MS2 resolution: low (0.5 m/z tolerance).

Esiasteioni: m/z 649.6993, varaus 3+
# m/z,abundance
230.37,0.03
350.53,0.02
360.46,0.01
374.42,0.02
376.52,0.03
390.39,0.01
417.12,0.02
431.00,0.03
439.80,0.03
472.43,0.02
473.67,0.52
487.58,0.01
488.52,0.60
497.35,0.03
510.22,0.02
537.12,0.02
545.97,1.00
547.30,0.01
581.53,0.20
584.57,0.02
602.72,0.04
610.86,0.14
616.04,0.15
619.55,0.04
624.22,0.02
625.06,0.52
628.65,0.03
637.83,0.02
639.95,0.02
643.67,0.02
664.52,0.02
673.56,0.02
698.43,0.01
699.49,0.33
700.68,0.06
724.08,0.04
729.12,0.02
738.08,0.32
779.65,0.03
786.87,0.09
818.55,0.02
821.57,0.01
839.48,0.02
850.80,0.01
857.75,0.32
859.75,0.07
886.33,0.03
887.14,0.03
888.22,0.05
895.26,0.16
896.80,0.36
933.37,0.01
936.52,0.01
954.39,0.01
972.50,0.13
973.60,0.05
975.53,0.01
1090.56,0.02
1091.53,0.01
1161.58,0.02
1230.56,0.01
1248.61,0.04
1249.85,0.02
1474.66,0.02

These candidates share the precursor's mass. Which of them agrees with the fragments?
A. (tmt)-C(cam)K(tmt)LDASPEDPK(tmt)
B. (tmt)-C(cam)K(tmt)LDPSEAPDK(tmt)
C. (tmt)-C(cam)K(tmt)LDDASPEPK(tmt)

C, which is (tmt)-C(cam)K(tmt)LDDASPEPK(tmt). How many b and y ions match? 14 for A, 11 for B and 23 for C.

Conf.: confident
Interpreted peaks: 376.52 = y1, 473.67 = y2, 602.72 = y3, 699.49 = y4, 857.75 = y6, 972.50 = y7, 779.65 = y10++, 374.42 = b2++, 431.00 = b3++, 488.52 = b4++, 545.97 = b5++, 581.53 = b6++, 625.06 = b7++, 738.08 = b9++, 584.57 = y3-H2O, 537.12 = b5-H2O++, 616.04 = b7-H2O++, 729.12 = b9-H2O++, 786.87 = b10++ or y5, 700.68 = y4 isotope, 973.60 = y7 isotope